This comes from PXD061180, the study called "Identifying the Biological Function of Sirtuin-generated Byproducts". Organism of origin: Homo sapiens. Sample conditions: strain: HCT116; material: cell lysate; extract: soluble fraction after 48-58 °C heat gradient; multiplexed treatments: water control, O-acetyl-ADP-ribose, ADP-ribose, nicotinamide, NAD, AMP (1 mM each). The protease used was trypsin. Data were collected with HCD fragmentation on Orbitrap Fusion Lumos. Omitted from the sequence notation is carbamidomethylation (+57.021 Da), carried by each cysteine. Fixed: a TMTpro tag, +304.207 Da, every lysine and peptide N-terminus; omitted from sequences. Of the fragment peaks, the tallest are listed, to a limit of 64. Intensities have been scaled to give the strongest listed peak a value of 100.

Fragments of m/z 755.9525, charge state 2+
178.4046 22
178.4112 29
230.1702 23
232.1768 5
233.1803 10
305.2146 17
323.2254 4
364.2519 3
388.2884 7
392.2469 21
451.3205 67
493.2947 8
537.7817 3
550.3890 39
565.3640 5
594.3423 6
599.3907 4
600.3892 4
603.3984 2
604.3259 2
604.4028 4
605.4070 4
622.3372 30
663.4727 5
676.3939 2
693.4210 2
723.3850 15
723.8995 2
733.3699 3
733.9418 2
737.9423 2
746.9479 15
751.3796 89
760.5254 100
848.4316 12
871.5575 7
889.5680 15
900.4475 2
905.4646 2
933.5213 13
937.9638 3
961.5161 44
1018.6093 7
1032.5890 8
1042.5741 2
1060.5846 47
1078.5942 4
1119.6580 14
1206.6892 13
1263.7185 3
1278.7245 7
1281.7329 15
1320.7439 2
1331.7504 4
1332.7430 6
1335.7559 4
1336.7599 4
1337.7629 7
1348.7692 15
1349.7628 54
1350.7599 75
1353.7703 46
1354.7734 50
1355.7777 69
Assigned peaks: 451.3205 -> y1+, 550.3890 -> y2+, 663.4727 -> y3+, 760.5254 -> y4+, 889.5680 -> y5+, 1018.6093 -> y6+, 1119.6580 -> y7+, 392.2469 -> b1+, 493.2947 -> b2+, 622.3372 -> b3+, 751.3796 -> b4+, 848.4316 -> b5+, 961.5161 -> b6+, 1060.5846 -> b7+, 871.5575 -> y5-H2O+, 604.3259 -> b3-H2O+, 733.3699 -> b4-H2O+, 1042.5741 -> b7-H2O+, 364.2519 -> a1+, 594.3423 -> a3+, 723.3850 -> a4+, 933.5213 -> a6+, 1032.5890 -> a7+, 746.9479 -> precursor-H2O++, 305.2146 -> intact tag
Peptide call: STEEPIVK, 0.99
Formula: C55[13C]14H117N11[15N]4O21; Monoisotopic mass: 1509.8900 Da; Error: +0.3 ppm; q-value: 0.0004; Taxon: Homo sapiens; Measured neutral mass: 1509.890 Da